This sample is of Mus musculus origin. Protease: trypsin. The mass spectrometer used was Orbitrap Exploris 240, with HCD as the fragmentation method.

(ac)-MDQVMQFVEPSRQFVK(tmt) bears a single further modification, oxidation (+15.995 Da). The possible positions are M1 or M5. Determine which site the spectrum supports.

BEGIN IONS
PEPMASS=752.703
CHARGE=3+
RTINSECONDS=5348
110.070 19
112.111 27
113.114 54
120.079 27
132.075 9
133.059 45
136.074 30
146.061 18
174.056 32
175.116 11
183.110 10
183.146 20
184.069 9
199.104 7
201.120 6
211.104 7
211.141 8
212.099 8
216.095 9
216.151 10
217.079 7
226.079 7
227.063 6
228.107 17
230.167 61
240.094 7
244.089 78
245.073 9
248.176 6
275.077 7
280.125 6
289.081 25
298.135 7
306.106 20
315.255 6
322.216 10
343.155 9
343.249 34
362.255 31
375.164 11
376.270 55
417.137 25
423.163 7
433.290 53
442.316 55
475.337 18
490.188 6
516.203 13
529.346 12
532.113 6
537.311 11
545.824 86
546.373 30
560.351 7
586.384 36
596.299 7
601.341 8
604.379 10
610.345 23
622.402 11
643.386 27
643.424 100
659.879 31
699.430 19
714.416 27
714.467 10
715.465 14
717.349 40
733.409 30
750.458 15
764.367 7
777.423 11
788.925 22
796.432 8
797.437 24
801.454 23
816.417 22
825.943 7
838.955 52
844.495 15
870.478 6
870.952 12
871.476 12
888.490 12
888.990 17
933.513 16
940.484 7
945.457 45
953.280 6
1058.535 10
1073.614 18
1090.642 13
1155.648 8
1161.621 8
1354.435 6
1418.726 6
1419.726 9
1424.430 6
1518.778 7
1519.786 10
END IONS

A modification at M5 accounts for b1 at 174.056, b2 at 289.081 and b3 at 417.137, whereas one at M1 does not. The location is M5: (ac)-MDQVM(ox)QFVEPSRQFVK(tmt).

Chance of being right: 0.90
Ion assignments: F immonium 120.079, a1 146.061, b1 174.056, whole tag 230.167, b2 289.081, internal DQV 343.155, internal QVM(ox) 375.164, y1 376.270, b3 417.137, internal M(ox)QF 423.163, y2 475.337, internal DQVM(ox) 490.188, b4 516.203, y7-NH3 2+ 537.311, y7 2+ 545.824, y8-H2O 2+ 601.341, y8 2+ 610.345, y3 622.402, y9 2+ 659.879, y10 2+ 733.409, y4 750.458, y11-NH3 2+ 788.925, y11 2+ 797.437, y12-CH4SO 2+ 838.955, y12 2+ 870.952, y7-NH3 1073.614, y7 1090.642